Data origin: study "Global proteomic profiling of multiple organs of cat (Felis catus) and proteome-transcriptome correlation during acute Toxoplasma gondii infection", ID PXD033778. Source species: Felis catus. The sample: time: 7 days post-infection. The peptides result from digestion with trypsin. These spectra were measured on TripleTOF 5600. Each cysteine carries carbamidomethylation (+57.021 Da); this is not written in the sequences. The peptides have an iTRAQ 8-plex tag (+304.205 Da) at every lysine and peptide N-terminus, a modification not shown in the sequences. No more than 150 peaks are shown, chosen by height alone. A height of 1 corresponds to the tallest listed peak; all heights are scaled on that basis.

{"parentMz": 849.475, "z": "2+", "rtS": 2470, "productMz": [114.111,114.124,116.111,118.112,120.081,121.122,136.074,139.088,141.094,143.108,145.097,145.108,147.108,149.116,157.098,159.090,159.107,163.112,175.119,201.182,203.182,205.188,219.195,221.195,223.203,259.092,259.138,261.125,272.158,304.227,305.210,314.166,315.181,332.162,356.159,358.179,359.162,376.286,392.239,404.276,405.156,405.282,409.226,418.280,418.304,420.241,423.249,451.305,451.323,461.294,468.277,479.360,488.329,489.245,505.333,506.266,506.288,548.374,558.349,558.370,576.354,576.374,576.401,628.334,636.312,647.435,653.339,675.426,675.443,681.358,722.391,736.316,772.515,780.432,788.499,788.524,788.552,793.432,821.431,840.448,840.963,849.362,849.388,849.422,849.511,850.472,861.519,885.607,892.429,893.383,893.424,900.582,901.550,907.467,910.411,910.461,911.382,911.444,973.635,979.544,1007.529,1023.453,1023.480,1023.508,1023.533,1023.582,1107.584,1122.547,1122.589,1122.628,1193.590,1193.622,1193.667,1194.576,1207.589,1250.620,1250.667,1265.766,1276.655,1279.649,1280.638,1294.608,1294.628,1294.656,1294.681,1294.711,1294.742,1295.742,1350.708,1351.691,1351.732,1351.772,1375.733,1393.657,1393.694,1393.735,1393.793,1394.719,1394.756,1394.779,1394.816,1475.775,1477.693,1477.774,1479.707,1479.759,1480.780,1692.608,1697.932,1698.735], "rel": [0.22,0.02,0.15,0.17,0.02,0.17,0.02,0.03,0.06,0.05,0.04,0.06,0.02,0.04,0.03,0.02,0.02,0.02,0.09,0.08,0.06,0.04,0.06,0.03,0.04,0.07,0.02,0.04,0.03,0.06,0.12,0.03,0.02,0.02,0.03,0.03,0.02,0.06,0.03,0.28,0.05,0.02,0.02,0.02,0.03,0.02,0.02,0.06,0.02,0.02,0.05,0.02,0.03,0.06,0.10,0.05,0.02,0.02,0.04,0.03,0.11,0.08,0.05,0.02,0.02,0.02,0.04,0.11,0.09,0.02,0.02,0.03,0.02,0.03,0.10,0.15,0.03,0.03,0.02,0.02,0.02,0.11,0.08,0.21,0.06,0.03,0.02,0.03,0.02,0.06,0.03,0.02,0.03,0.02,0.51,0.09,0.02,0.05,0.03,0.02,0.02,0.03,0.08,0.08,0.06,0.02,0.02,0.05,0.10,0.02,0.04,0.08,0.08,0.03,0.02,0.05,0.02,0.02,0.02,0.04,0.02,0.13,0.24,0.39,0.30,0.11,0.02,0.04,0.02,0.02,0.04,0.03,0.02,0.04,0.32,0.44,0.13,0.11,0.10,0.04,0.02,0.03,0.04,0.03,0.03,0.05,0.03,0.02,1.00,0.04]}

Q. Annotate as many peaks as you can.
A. 175.119 [y1] | 409.226 [y3] | 506.266 [y4] | 653.339 [y5] | 910.411 [y7] | 1023.508 [y8] | 1122.589 [y9] | 1193.622 [y10] | 1294.656 [y11] | 404.276 [b1] | 505.333 [b2] | 576.374 [b3] | 675.426 [b4] | 788.524 [b5] | 489.245 [y4-NH3] | 636.312 [y5-NH3] | 893.383 [y7-NH3] | 1276.655 [y11-H2O] | 558.349 [b3-H2O] | 376.286 [a1] | 548.374 [a3] | 647.435 [a4] | 840.963 [precursor-NH3++] | 1697.932 [precursor] | 272.158 [internal TAV] | 332.162 [internal PYA] | 405.156 [internal PCF] | 736.316 [internal PCFPYA] | 136.074 [immonium Y] | 114.111 [tag reporter] | 116.111 [tag reporter] | 118.112 [tag reporter] | 121.122 [tag reporter] | 405.282 [b1 iso1]

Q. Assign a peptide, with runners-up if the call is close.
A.
#1 VTAVIPCFPYAR (near certain)